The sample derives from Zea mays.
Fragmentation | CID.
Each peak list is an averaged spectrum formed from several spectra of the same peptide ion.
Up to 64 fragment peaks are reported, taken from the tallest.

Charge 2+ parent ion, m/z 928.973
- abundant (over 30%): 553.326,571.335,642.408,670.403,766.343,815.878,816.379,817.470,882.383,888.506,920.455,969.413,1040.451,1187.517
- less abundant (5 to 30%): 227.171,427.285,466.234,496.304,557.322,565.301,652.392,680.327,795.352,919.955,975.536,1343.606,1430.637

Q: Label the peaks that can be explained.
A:
466.23  y3
565.30  y4
680.33  y5
795.35  y6
882.38  y7
969.41  y8
1040.45  y9
1187.52  y10
1343.61  y12
1430.64  y13
766.34  y14^2+
815.88  y15^2+
227.17  b2
427.29  b4
571.34  b6
670.40  b7
817.47  b8
888.51  b9
975.54  b10
496.30  b5-18
553.33  b6-18
652.39  b7-18
642.41  a7
919.96  precursor-18^2+
816.38  y15^2+ isotope
920.46  precursor-18^2+ isotope

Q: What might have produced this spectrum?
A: LLVTSGVFASSDDVQYR (prob. 99%)